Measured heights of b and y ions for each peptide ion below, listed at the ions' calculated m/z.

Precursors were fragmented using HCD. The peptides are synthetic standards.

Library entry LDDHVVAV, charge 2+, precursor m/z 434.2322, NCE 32
• <p m="118.086" h="769"/> (y1)
• <p m="189.123" h="500"/> (y2)
• <p m="229.118" h="30"/> (b2)
• <p m="241.106" h="10"/> (b4(2+))
• <p m="290.640" h="70"/> (b5(2+))
• <p m="340.174" h="20"/> (b6(2+))
• <p m="344.145" h="10"/> (b3)
• <p m="481.204" h="739"/> (b4)
• <p m="580.273" h="999"/> (b5)
• <p m="639.346" h="10"/> (y6)
• <p m="679.341" h="460"/> (b6)
• <p m="750.378" h="180"/> (b7)
• <p m="754.373" h="30"/> (y7)

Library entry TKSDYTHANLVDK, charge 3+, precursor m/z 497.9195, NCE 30
• <p m="147.113" h="160"/> (y1)
• <p m="230.150" h="150"/> (b2)
• <p m="262.140" h="170"/> (y2)
• <p m="317.182" h="20"/> (b3)
• <p m="361.208" h="50"/> (y3)
• <p m="398.719" h="100"/> (y7(2+))
• <p m="417.193" h="50"/> (b7(2+))
• <p m="432.209" h="30"/> (b4)
• <p m="449.243" h="70"/> (y8(2+))
• <p m="452.712" h="20"/> (b8(2+))
• <p m="474.292" h="20"/> (y4)
• <p m="509.733" h="70"/> (b9(2+))
• <p m="530.775" h="130"/> (y9(2+))
• <p m="566.275" h="90"/> (b10(2+))
• <p m="588.335" h="70"/> (y5)
• <p m="595.272" h="10"/> (b5)
• <p m="615.809" h="30"/> (b11(2+))
• <p m="631.804" h="999"/> (y11(2+))
• <p m="659.372" h="170"/> (y6)
• <p m="673.323" h="40"/> (b12(2+))
• <p m="695.852" h="60"/> (y12(2+))
• <p m="796.431" h="120"/> (y7)
• <p m="897.479" h="50"/> (y8)

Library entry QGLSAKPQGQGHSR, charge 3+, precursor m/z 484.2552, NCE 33
• <p m="175.119" h="100"/> (y1)
• <p m="186.087" h="100"/> (b2)
• <p m="200.109" h="40"/> (y3(2+))
• <p m="228.619" h="40"/> (y4(2+))
• <p m="262.151" h="110"/> (y2)
• <p m="299.171" h="80"/> (b3)
• <p m="321.159" h="30"/> (y6(2+))
• <p m="385.189" h="70"/> (y7(2+))
• <p m="399.210" h="90"/> (y3)
• <p m="433.715" h="899"/> (y8(2+))
• <p m="456.231" h="350"/> (y4)
• <p m="457.241" h="60"/> (b5)
• <p m="497.762" h="450"/> (y9(2+))
• <p m="498.267" h="160"/> (b10(2+))
• <p m="533.281" h="270"/> (y10(2+))
• <p m="576.797" h="739"/> (y11(2+))
• <p m="584.290" h="110"/> (y5)
• <p m="633.339" h="200"/> (y12(2+))
• <p m="641.311" h="490"/> (y6)
• <p m="661.850" h="180"/> (y13(2+))
• <p m="769.370" h="150"/> (y7)
• <p m="866.423" h="999"/> (y8)
• <p m="994.518" h="40"/> (y9)

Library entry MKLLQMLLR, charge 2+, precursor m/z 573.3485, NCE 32
• <p m="175.119" h="130"/> (y1)
• <p m="260.143" h="250"/> (b2)
• <p m="288.203" h="40"/> (y2)
• <p m="373.227" h="230"/> (b3)
• <p m="401.287" h="60"/> (y3)
• <p m="486.311" h="50"/> (b4)
• <p m="507.828" h="210"/> (y8(2+))
• <p m="532.328" h="150"/> (y4)
• <p m="614.369" h="20"/> (b5)
• <p m="660.386" h="330"/> (y5)
• <p m="745.410" h="10"/> (b6)
• <p m="773.470" h="579"/> (y6)
• <p m="886.554" h="999"/> (y7)
• <p m="1014.649" h="70"/> (y8)

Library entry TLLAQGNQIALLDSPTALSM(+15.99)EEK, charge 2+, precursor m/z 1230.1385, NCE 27
• <p m="147.113" h="30"/> (y1)
• <p m="215.139" h="200"/> (b2)
• <p m="276.155" h="50"/> (y2)
• <p m="328.223" h="260"/> (b3)
• <p m="399.260" h="180"/> (b4)
• <p m="405.198" h="70"/> (y3)
• <p m="527.319" h="160"/> (b5)
• <p m="552.233" h="120"/> (y4)
• <p m="584.340" h="80"/> (b6)
• <p m="639.265" h="629"/> (y5)
• <p m="698.383" h="150"/> (b7)
• <p m="752.349" h="310"/> (y6)
• <p m="823.387" h="170"/> (y7)
• <p m="826.442" h="410"/> (b8)
• <p m="924.434" h="40"/> (y8)
• <p m="939.526" h="539"/> (b9)
• <p m="966.983" h="20"/> (y18(2+))
• <p m="1010.563" h="350"/> (b10)
• <p m="1021.487" h="639"/> (y9)
• <p m="1031.012" h="150"/> (y19(2+))
• <p m="1066.531" h="140"/> (y20(2+))
• <p m="1108.519" h="669"/> (y10)
• <p m="1123.073" h="70"/> (y21(2+))
• <p m="1123.647" h="340"/> (b11)
• <p m="1223.546" h="999"/> (y11)
• <p m="1236.731" h="150"/> (b12)
• <p m="1336.630" h="829"/> (y12)
• <p m="1351.758" h="120"/> (b13)
• <p m="1438.790" h="70"/> (b14)
• <p m="1449.714" h="500"/> (y13)
• <p m="1520.751" h="899"/> (y14)
• <p m="1633.835" h="300"/> (y15)
• <p m="1707.928" h="20"/> (b17)
• <p m="1761.894" h="70"/> (y16)
• <p m="1821.012" h="20"/> (b18)
• <p m="1875.937" h="60"/> (y17)
• <p m="1932.958" h="150"/> (y18)

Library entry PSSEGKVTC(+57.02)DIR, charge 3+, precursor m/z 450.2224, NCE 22
• <p m="175.119" h="20"/> (y1)
• <p m="185.092" h="170"/> (b2)
• <p m="272.124" h="10"/> (b3)
• <p m="288.203" h="679"/> (y2)
• <p m="293.645" h="30"/> (b6(2+))
• <p m="332.658" h="40"/> (y5(2+))
• <p m="343.179" h="80"/> (b7(2+))
• <p m="382.192" h="40"/> (y6(2+))
• <p m="393.703" h="30"/> (b8(2+))
• <p m="401.167" h="40"/> (b4)
• <p m="403.230" h="20"/> (y3)
• <p m="446.239" h="20"/> (y7(2+))
• <p m="474.750" h="150"/> (y8(2+))
• <p m="531.232" h="669"/> (b10(2+))
• <p m="539.271" h="60"/> (y9(2+))
• <p m="563.261" h="80"/> (y4)
• <p m="582.788" h="629"/> (y10(2+))
• <p m="586.283" h="70"/> (b6)
• <p m="587.774" h="10"/> (b11(2+))
• <p m="626.304" h="999"/> (y11(2+))
• <p m="664.308" h="190"/> (y5)
• <p m="685.352" h="10"/> (b7)
• <p m="763.377" h="80"/> (y6)

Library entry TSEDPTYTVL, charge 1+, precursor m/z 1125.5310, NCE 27
• <p m="189.087" h="60"/> (b2)
• <p m="231.170" h="50"/> (y2)
• <p m="433.157" h="410"/> (b4)
• <p m="495.281" h="40"/> (y4)
• <p m="530.209" h="120"/> (b5)
• <p m="631.257" h="370"/> (b6)
• <p m="693.382" h="559"/> (y6)
• <p m="794.320" h="999"/> (b7)
• <p m="808.409" h="40"/> (y7)
• <p m="895.368" h="689"/> (b8)
• <p m="994.436" h="400"/> (b9)

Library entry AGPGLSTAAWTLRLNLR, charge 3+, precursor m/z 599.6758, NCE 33
• <p m="129.066" h="10"/> (b2)
• <p m="175.119" h="70"/> (y1)
• <p m="283.140" h="60"/> (b4)
• <p m="396.224" h="80"/> (b5)
• <p m="571.843" h="60"/> (y9(2+))
• <p m="607.362" h="110"/> (y10(2+))
• <p m="657.886" h="250"/> (y11(2+))
• <p m="701.402" h="999"/> (y12(2+))
• <p m="757.944" h="330"/> (y13(2+))
• <p m="786.454" h="689"/> (y14(2+))
• <p m="834.981" h="70"/> (y15(2+))
• <p m="863.492" h="10"/> (y16(2+))